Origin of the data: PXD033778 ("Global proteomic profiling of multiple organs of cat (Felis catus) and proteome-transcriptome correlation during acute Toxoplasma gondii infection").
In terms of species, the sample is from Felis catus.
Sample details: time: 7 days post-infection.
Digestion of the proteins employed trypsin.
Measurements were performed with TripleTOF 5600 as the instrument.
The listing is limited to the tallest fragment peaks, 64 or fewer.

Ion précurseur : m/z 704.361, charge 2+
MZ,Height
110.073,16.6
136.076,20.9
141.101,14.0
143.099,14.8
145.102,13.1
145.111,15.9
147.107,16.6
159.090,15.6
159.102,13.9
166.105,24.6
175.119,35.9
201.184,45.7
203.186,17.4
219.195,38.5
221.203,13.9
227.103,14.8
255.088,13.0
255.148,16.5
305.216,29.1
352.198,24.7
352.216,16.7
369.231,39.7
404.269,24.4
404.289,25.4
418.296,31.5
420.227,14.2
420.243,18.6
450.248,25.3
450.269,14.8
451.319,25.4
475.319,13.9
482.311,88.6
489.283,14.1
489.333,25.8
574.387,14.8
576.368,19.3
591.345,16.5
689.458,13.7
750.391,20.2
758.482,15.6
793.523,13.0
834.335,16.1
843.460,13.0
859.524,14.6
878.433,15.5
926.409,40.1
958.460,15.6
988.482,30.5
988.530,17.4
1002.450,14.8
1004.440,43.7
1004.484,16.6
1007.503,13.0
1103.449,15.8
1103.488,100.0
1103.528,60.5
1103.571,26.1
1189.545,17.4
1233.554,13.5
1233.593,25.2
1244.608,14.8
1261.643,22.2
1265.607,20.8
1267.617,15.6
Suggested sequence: (itraq8)-DFYLDQFR
Assignment confidence: 90%
Not ruled out: -
Modified residues: an iTRAQ 8-plex tag on the N-terminus; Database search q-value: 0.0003; From protein: Glutamate receptor (GRIN2B, A0ABI7ZEL8); Residues: 1131-1138; Observed mass: 1406.707 Da; Residues the ladder does not order: F2-L4, Q6-F7
Annotation:
- 175.119: y1
- 988.482: y7
- 305.216: intact tag
- 450.248: y3
- 1233.593: b7
- 136.076: imm Y
- 420.243: b1
- 843.460: b4